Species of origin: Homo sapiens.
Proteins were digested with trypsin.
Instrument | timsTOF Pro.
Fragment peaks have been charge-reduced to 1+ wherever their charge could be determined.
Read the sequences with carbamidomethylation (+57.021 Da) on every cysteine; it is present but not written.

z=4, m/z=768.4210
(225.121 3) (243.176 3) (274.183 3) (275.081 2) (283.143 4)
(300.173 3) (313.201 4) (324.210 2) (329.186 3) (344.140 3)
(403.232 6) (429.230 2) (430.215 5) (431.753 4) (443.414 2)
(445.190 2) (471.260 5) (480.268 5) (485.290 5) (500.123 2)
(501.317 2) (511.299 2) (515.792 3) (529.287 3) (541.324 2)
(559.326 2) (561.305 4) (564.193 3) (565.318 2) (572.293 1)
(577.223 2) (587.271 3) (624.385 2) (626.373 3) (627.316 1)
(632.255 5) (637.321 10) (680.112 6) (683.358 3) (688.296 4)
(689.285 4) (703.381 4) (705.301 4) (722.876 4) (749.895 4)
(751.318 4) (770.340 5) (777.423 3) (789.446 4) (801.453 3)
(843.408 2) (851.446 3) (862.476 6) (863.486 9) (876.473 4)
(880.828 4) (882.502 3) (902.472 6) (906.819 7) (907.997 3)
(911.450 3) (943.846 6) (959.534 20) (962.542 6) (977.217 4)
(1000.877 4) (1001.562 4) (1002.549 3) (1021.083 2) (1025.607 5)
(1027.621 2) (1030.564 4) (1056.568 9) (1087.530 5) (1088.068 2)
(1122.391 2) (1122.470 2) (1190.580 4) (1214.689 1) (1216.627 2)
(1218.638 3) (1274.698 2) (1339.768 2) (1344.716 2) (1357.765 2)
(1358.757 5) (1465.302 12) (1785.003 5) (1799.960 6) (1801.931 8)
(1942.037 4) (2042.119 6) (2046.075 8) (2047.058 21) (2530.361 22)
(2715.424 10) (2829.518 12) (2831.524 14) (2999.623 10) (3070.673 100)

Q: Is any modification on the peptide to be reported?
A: No, none.

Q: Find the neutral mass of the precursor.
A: Multiplying (m/z − 1.00728) by 4 gives a neutral mass of 3069.655 Da.

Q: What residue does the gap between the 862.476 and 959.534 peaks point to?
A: A residue mass of 97.053, that of proline (P), matches the observed gap of 97.058.

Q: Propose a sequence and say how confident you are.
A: AAVLWEVKKPFSIEDVEVAPPKAYEVR
Estimated probability: 99%
Not ruled out: -

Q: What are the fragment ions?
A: y2 = 274.183; y3 = 403.232; y5 = 637.321; y7 = 862.476; y8 = 959.534; y8²⁺ = 480.268; y9 = 1030.564; y9²⁺ = 515.792; y10²⁺ = 565.318; y12 = 1357.765; y16 = 1801.931; y18 = 2046.075; y22 = 2530.361; y24 = 2829.518; y24³⁺ = 943.846; y26 = 2999.623; b9 = 1025.607; b17 = 1942.037; b19²⁺ = 1056.568; y8-H2O²⁺ = 471.260; b11-H2O²⁺ = 626.373; precursor = 3070.673; internal SIED = 445.190; internal KKPF = 501.317

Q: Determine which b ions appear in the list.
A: b9, b17 and b19.

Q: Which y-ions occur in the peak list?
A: y2, y3, y5, y7, y8, y9, y10, y12, y16, y18, y22, y24 and y26.

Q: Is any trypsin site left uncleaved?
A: 2 altogether: after K8 and K22.